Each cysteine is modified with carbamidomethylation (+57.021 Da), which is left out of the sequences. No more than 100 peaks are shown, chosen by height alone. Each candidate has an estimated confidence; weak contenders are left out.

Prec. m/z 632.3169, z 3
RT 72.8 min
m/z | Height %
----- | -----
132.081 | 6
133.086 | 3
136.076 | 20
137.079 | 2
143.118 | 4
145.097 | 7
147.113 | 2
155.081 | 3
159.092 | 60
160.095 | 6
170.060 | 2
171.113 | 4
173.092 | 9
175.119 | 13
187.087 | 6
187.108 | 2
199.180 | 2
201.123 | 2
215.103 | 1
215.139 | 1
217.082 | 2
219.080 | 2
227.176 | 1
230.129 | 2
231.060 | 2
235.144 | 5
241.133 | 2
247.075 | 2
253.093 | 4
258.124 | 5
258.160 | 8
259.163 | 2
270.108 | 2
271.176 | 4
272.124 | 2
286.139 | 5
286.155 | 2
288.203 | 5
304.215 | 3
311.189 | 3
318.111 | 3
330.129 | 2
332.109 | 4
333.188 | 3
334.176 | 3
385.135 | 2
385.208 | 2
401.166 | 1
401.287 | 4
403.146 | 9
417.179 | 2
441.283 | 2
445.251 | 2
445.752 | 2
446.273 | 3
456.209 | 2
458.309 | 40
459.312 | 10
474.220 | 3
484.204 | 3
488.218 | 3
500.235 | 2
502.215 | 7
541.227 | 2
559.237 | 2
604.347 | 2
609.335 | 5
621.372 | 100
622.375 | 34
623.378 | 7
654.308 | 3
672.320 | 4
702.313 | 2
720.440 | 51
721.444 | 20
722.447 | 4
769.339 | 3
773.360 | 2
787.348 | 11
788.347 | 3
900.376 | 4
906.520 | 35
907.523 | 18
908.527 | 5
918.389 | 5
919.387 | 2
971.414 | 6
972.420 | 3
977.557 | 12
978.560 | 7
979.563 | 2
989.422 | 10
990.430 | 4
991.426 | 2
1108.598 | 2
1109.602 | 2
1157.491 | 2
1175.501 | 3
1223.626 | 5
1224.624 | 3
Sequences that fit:
1) ATDDVGLDMAWVYGLIR, probability 99%
Chemical formula: C85H131N21O26S
Calculated mass: 1893.9295 Da
Mass error: -0.3 ppm
Share of listed intensity explained: 92%
Bonds covered: 14 of 16
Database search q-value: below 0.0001
Taxon: Cupriavidus necator
Measured neutral mass: 1893.929 Da
Annotation: 136.076 -> imm(Y); 137.079 -> imm(Y) 13C; 143.118 -> int GL-CO; 145.097 -> a2; 155.081 -> b2-H2O; 159.092 -> imm(W); 160.095 -> imm(W) 13C; 171.113 -> int GL; 173.092 -> b2; 175.119 -> y1; 187.108 -> int DV-CO; 199.180 -> int LI-CO; 215.103 -> int DV; 217.082 -> int TD; 219.080 -> int DM-CO; 227.176 -> int LI; 230.129 -> int AW-CO; 231.060 -> int DD; 247.075 -> int DM; 258.124 -> int AW; 258.160 -> int WV-CO; 259.163 -> int WV-CO 13C; 270.108 -> b3-H2O; 271.176 -> y2-NH3; 272.124 -> int DVG; 286.139 -> int GLD; 286.155 -> int WV; 288.203 -> y2; 311.189 -> y5^2+; 318.111 -> int DMA; 330.129 -> int DDV; 332.109 -> int TDD; 334.176 -> int YGL; 385.135 -> b4-H2O; 385.208 -> int DVGL; 401.287 -> y3; 403.146 -> b4; 417.179 -> int GLDM; 441.283 -> y4-NH3; 445.251 -> y7-NH3^2+; 445.752 -> y7-NH3^2+ 13C; 458.309 -> y4; 459.312 -> y4 13C; 474.220 -> a5; 484.204 -> b5-H2O; 502.215 -> b5; 541.227 -> b6-H2O; 559.237 -> b6; 604.347 -> y5-NH3; 621.372 -> y5; 622.375 -> y5 13C; 623.378 -> y5 13C2; 654.308 -> b7-H2O; 672.320 -> b7; 720.440 -> y6; 721.444 -> y6 13C; 722.447 -> y6 13C2; 769.339 -> b8-H2O; 787.348 -> b8; 788.347 -> b8 13C; 900.376 -> b9-H2O; 906.520 -> y7; 907.523 -> y7 13C; 908.527 -> y7 13C2; 918.389 -> b9; 919.387 -> b9 13C; 971.414 -> b10-H2O; 972.420 -> b10-H2O 13C; 977.557 -> y8; 978.560 -> y8 13C; 979.563 -> y8 13C2; 989.422 -> b10; 990.430 -> b10 13C; 991.426 -> b10 13C2; 1108.598 -> y9; 1109.602 -> y9 13C; 1157.491 -> b11-H2O; 1175.501 -> b11; 1223.626 -> y10; 1224.624 -> y10 13C

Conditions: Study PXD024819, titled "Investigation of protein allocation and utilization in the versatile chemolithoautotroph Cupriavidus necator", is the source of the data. Sample origin: Cupriavidus necator H16. Bead-beating lysis in urea/TEAB, DTT reduction, chloroacetamide alkylation, Lys-C and trypsin digestion, SPE cleanup; nanoLC C18 (50 cm) 90 min gradient on Q Exactive HF, data-dependent top-8 acquisition, label-free. Conditions of this sample: strain: H16 (DSM 428); genome: GCA_000009285.2; material: whole cells; setting: chemostat steady state; medium: minimal medium, ammonium limitation (fructose carbon source); dilution rate: 0.25 per hour. Digestion protease: trypsin. Instrument: Q Exactive HF (fragmentation by HCD).